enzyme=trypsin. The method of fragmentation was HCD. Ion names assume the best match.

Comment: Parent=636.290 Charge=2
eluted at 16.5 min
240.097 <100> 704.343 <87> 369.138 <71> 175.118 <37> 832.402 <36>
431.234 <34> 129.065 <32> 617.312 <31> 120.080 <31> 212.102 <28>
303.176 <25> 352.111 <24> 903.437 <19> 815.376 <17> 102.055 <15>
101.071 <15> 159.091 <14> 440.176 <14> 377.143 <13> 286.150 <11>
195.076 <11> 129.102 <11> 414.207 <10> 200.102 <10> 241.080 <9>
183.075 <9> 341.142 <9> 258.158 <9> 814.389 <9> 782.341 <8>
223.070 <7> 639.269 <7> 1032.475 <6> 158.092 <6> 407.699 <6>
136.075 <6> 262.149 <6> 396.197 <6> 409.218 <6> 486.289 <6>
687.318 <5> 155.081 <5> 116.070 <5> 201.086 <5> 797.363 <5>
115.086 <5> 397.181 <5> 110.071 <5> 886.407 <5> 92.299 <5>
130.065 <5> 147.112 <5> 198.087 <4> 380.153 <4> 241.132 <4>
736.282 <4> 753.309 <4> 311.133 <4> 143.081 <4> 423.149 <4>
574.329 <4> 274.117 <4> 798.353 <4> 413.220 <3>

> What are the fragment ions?
175.12 -> y1, 303.18 -> y2, 431.23 -> y3, 617.31 -> y4, 704.34 -> y5, 832.40 -> y6, 903.44 -> y7, 1032.48 -> y8, 240.10 -> b2, 369.14 -> b3, 440.18 -> b4, 158.09 -> y1-NH3, 286.15 -> y2-NH3, 413.22 -> y3-H2O, 414.21 -> y3-NH3, 687.32 -> y5-NH3, 814.39 -> y6-H2O, 815.38 -> y6-NH3, 407.70 -> y6-H2O++, 886.41 -> y7-NH3, 223.07 -> b2-NH3, 352.11 -> b3-NH3, 423.15 -> b4-NH3, 212.10 -> a2, 341.14 -> a3, 183.08 -> int(EA-H2O), 200.10 -> int(AQ), 201.09 -> int(EA), 274.12 -> int(SW), 101.07 -> Imm-Q, 102.06 -> Imm-E, 159.09 -> Imm-W

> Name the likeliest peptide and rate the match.
[Gln->pyro-Glu]-QQEAQSWQQR (confidence 0.99)

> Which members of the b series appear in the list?
b2, b3 and b4.

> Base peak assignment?
The m/z 240.097 peak is b2, meaning the first 2 residues (QQ), charge 1+.